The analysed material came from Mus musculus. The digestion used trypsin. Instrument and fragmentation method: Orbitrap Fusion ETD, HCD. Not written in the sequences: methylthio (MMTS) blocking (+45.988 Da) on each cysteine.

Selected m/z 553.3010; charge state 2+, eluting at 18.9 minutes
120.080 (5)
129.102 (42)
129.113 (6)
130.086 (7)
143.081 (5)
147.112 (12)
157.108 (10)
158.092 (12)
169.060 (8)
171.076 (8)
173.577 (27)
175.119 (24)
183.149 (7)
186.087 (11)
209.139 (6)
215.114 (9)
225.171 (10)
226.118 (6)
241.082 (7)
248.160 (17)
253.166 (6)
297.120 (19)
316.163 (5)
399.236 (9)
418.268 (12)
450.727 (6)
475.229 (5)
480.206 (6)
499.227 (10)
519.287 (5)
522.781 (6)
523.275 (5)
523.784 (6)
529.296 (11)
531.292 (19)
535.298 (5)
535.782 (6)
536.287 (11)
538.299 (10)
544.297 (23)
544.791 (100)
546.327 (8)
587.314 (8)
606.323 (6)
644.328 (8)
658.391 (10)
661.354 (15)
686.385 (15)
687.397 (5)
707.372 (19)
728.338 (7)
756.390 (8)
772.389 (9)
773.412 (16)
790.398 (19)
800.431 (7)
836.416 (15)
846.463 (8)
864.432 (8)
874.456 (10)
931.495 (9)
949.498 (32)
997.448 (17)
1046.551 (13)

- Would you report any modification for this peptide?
  No, none.

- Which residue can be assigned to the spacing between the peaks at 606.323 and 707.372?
  The observed gap, 101.049, agrees with the residue mass of threonine (T), 101.048.

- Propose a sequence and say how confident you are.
  RLETSVSTGR (confident)

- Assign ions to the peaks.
  a1 129.113
y1-H2O 157.108
y1-NH3 158.092
y1 175.119
y2-NH3 215.114
b2-NH3 253.166
y3-NH3 316.163
b3 399.236
y5 519.287
p-H2O++ 544.297
p-NH3++ 544.791
b5 587.314
y6 606.323
a6 658.391
b6 686.385
y7 707.372
b7-NH3 756.390
b7 773.412
y8 836.416
b8 874.456
b9 931.495
y9 949.498

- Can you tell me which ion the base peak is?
  Peak m/z 544.791 -> p-NH3++: the whole peptide after loss of ammonia.